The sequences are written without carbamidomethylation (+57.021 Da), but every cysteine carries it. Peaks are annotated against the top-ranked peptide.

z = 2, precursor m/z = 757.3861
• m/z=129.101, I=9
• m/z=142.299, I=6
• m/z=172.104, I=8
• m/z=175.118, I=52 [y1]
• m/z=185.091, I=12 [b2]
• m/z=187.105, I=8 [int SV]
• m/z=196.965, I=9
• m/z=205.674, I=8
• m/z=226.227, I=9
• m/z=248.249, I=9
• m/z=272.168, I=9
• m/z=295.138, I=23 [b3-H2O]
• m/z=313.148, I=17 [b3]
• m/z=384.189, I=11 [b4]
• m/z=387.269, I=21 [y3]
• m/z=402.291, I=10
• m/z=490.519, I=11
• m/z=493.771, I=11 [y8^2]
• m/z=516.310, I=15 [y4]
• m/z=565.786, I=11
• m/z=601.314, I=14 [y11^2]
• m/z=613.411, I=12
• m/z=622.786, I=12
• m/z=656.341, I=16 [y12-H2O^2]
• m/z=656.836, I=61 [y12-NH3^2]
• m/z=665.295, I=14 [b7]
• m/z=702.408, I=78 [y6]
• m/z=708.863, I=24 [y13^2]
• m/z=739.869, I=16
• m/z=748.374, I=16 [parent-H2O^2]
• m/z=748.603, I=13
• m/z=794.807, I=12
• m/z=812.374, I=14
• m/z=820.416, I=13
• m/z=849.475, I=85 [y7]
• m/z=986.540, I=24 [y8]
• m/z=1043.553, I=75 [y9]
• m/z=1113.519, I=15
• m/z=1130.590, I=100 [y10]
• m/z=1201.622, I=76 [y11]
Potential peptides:
#1 PSQASGHFSVELVR: secure
Mods: none | Calculated monoisotopic mass: 1512.7685 Da | Intensity explained: 79% | Order taken from the database: S9-V10, L12-V13

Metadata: The sample comes from Homo sapiens. Digestion was done with trypsin. Precursors were fragmented using HCD.